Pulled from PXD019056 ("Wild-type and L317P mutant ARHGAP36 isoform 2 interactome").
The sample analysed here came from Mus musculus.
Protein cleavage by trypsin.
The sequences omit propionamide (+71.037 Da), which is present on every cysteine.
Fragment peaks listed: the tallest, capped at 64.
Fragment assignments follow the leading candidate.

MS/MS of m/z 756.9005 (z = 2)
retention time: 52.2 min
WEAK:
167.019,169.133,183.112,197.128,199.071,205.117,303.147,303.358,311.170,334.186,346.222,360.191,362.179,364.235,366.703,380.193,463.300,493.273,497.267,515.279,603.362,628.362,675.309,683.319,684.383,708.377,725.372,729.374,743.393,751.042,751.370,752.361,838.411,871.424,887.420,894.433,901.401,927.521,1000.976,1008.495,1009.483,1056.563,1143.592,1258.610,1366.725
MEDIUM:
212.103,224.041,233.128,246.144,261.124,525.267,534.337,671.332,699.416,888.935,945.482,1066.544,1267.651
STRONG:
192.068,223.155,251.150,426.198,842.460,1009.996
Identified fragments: y2 (246.144); y6 (671.332); b5 (515.279); b6 (628.362); b7 (743.393); b8 (842.460); b12 (1267.651); b13 (1366.725); b5-H2O (497.267); b7-H2O (725.372)
Leading candidate: SAKLDIDVPNVDVQ
Match confidence: 75%
Measured neutral mass: 1511.786 Da